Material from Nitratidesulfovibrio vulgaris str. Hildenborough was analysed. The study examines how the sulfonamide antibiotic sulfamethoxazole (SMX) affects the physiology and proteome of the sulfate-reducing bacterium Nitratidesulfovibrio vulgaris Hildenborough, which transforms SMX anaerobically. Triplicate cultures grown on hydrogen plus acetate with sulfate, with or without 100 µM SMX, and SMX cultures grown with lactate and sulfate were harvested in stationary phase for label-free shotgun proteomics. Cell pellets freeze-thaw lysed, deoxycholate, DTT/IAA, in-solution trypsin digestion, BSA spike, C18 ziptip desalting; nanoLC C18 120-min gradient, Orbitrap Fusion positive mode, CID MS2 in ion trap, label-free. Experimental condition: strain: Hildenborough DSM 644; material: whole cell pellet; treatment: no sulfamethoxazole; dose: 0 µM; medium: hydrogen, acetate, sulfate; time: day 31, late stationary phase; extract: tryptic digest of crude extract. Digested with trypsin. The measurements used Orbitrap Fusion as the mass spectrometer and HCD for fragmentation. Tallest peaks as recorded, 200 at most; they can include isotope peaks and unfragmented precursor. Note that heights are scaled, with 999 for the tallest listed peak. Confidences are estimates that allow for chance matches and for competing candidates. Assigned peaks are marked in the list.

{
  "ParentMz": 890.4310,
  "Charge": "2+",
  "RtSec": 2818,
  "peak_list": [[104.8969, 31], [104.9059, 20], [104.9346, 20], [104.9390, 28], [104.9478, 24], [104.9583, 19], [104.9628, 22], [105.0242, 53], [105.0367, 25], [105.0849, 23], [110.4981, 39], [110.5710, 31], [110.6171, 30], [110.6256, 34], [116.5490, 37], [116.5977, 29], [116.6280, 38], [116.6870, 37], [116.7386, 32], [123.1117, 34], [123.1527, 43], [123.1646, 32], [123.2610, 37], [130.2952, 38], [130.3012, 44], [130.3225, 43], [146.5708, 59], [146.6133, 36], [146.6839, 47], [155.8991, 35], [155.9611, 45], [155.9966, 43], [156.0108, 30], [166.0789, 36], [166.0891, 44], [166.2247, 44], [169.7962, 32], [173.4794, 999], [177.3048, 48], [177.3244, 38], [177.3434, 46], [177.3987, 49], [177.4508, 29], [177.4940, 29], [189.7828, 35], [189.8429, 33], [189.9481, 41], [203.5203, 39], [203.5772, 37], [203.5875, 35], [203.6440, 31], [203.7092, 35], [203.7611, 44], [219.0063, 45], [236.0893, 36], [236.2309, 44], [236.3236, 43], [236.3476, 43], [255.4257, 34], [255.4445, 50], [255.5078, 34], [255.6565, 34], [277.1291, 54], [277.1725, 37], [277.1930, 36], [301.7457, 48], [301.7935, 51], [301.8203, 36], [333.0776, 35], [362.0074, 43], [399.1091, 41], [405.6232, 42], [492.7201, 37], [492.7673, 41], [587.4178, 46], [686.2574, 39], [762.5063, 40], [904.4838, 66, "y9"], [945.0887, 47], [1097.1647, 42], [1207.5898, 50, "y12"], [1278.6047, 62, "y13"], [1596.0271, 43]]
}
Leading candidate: IASETADGMTQAASAVTR
Conf.: tentative, 60%
Observed mass: 1778.847 Da